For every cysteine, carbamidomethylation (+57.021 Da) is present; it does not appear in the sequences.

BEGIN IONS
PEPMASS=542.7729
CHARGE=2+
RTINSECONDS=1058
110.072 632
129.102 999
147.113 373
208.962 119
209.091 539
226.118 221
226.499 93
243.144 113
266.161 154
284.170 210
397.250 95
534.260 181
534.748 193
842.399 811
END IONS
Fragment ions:
| m/z | ion |
|---|---|
| 147.113 | y1 |
| 284.170 | y2 |
| 397.250 | y3 |
| 842.399 | y7 |
| 243.144 | b2 |
| 129.102 | y1-H2O |
| 266.161 | y2-H2O |
| 226.118 | b2-NH3 |
| 534.260 | precursor-NH3++ |
| 110.072 | imm. H |
ID: NKSNEDLHK - 0.99
PTMs: none
Elemental formula: C44H73N15O17
Calculated monoisotopic mass: 1083.5309 Da
Precursor mass error: +0.3 ppm
Bond coverage: 4 of 8
Source protein: Large ribosomal subunit protein uL29m (MRPL47, Q9HD33)
Protein's organism: Homo sapiens
Observed mass: 1083.531 Da
Order taken from the database: N1-K2, S3-D6

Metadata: Taxon: Homo sapiens. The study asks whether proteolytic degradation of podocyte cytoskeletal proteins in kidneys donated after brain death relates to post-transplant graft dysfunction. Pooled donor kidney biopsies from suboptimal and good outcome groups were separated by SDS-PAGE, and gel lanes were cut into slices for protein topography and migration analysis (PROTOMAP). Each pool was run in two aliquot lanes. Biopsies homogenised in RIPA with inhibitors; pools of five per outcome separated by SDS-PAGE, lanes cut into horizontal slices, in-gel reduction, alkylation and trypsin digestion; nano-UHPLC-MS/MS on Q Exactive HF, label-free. The enzyme used for digestion was trypsin. Run on Q Exactive HF.